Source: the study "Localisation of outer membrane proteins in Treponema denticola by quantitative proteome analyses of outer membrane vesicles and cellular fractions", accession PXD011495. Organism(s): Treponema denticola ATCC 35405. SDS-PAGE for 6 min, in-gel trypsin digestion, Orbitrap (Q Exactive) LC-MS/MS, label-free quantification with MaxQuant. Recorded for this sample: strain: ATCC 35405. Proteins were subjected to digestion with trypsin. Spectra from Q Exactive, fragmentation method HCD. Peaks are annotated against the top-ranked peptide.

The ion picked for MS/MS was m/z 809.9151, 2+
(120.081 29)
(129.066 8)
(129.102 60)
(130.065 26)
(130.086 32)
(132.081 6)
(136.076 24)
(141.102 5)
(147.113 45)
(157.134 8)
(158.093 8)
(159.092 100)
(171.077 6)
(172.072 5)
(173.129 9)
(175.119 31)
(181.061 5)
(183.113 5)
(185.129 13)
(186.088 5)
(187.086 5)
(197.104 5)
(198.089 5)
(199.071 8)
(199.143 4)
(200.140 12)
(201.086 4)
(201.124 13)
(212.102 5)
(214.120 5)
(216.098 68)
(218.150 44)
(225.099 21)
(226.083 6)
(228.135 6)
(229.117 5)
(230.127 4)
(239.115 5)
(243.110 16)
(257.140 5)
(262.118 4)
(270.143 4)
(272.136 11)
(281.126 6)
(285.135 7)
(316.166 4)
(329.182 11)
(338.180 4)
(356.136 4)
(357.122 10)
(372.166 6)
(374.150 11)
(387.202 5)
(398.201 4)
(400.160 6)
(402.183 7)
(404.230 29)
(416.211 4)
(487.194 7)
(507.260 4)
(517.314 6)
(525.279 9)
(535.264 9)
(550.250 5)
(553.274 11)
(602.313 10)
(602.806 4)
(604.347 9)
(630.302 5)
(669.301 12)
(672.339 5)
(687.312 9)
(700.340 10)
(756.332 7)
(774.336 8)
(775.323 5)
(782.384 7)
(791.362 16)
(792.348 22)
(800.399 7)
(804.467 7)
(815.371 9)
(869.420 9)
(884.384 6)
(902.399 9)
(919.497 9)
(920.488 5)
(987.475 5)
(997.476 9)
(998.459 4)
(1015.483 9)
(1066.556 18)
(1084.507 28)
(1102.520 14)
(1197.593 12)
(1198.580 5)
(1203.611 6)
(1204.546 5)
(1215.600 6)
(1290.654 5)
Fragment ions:
- 120.081: immonium F
- 129.102: y1-18
- 130.086: y1-17
- 147.113: y1
- 159.092: immonium W
- 197.104: int. SH-28
- 198.089: b2-18
- 199.071: b2-17
- 200.140: y2-18
- 201.124: y2-17
- 216.098: b2
- 218.150: y2
- 225.099: int. SH
- 228.135: int. NL
- 257.140: int. HF-28
- 285.135: int. HF
- 329.182: b3
- 372.166: int. SHF
- 387.202: y3-17
- 398.201: b4-18
- 400.160: int. HFD
- 404.230: y3
- 416.211: b4
- 487.194: int. SHFD
- 517.314: y4
- 525.279: a5
- 535.264: b5-18
- 553.274: b5
- 602.313: y10^2+
- 604.347: y5
- 700.340: b6
- 804.467: y7
- 815.371: b7
- 884.384: b8-18
- 902.399: b8
- 919.497: y8
- 997.476: b9-18
- 998.459: b9-17
- 1015.483: b9
- 1066.556: y9
- 1084.507: b10-18
- 1102.520: b10
- 1197.593: b11-18
- 1198.580: b11-17
- 1203.611: y10
- 1215.600: b11
- 1290.654: y11
Best hit: TNLSHFDSLSLWAK (prob. 0.99)
Bonds covered: 12 of 13; Species: Treponema denticola